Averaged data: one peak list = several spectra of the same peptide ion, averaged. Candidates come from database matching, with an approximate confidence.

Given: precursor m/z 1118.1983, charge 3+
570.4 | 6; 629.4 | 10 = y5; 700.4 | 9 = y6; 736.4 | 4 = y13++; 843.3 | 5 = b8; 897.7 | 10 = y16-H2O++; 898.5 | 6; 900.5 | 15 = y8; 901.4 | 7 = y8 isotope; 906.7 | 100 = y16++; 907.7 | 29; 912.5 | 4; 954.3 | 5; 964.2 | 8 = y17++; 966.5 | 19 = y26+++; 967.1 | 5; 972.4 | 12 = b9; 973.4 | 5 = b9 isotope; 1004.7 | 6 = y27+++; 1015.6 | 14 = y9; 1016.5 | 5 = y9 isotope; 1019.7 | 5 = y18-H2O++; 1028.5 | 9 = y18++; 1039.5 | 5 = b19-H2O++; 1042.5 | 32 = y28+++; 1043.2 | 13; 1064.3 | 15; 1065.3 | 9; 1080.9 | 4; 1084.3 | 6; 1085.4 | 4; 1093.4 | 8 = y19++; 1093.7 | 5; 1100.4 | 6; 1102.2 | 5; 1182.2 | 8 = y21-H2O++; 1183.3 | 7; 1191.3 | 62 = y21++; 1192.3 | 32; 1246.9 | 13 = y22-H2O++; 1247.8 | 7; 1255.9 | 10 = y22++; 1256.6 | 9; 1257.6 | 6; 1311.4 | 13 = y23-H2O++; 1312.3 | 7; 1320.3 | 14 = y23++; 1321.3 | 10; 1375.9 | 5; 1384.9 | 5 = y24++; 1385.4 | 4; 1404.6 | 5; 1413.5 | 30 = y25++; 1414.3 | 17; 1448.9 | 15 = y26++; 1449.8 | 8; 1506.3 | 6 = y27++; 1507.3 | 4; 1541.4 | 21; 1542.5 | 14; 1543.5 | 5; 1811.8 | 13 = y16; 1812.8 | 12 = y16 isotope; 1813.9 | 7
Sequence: IDLDAGEEEPVEEDPKDTIEIDAEAPQKEK (99%)
Modified residues: none
Theoretical neutral mass: 3351.5729 Da
Intensity explained: 63%
Taxon: Rattus norvegicus
Residues the ladder does not order: I1-D2, P10-V11, P15-D17, T18-I21, A23-E24, P26-K30

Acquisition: organism=Rattus norvegicus. Fragmentation technique: CID. Fragment tolerance: 0.5 m/z.